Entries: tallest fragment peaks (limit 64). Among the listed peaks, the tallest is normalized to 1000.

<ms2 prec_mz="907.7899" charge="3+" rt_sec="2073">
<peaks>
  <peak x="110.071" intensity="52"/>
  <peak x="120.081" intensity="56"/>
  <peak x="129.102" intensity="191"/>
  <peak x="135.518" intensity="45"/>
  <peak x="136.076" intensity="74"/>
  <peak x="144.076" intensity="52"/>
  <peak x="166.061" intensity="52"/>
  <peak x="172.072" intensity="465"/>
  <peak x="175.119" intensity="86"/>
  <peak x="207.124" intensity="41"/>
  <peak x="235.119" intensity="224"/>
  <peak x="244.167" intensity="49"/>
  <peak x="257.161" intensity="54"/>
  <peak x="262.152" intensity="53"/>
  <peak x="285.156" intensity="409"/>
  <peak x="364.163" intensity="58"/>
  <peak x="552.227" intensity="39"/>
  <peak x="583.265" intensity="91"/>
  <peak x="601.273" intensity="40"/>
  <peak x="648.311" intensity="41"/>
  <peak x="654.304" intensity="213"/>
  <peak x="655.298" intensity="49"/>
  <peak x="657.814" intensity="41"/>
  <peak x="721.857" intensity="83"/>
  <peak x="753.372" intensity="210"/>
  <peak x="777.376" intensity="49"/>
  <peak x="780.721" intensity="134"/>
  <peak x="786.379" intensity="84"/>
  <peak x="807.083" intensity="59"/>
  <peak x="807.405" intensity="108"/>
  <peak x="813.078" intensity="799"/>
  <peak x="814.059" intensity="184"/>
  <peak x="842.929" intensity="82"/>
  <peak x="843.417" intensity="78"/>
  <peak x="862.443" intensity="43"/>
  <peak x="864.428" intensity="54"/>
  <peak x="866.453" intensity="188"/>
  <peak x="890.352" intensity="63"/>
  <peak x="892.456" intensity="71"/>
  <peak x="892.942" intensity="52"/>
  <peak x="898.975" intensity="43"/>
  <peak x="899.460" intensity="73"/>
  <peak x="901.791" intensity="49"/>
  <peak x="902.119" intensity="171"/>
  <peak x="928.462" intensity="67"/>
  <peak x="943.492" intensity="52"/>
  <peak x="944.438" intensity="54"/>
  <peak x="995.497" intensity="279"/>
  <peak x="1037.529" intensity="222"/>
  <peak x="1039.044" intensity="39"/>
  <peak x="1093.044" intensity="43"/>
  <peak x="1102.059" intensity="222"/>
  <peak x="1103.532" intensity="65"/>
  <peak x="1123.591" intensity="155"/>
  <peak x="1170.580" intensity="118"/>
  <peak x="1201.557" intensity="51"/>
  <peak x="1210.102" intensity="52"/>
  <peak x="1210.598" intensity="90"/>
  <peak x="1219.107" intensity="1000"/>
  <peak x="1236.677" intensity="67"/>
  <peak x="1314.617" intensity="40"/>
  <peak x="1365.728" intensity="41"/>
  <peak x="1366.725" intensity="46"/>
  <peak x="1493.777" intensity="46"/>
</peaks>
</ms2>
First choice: NGIPHEGMYTKQELKELVAYCAAR, 0.99
Molecular formula: C119H189N33O36S2 | Theoretical neutral mass: 2720.3414 Da | Cleavages seen: 16 of 23 | Organism: Akkermansia muciniphila | Stretches of unproven order: N1-G2, G7-M8, Y9-K11, Y20-A23
Ion assignments: 175.119 y1; 583.265 y5; 654.304 y6; 753.372 y7; 866.453 y8; 995.497 y9; 1123.591 y10; 1236.677 y11; 1365.728 y12; 1493.777 y13; 943.492 y16^2+; 1037.529 y18^2+; 1102.059 y19^2+; 1170.580 y20^2+; 1219.107 y21^2+; 813.078 y21^3+; 172.072 b2; 285.156 b3; 648.311 b6; 928.462 b16^2+; 1093.044 y19-18^2+; 1210.102 y21-18^2+; 1210.598 y21-17^2+; 144.076 a2; 257.161 a3; 901.791 p-18^3+; 902.119 p-17^3+; 207.124 int. PH-28; 235.119 int. PH; 364.163 int. PHE; 552.227 int. PHEGM; 110.071 imm. H; 136.076 imm. Y; 1366.725 y12 M+1

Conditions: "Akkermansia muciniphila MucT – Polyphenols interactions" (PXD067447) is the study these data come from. The sample was obtained from Akkermansia muciniphila ATCC BAA-835. Conditions of this sample: strain: MucT (ATCC BAA-835); material: cells; medium: basal medium; treatment: vehicle control; time: 12 h. Enzymatic digestion was performed using trypsin. MS/MS on Orbitrap Exploris 480, fragmentation by HCD.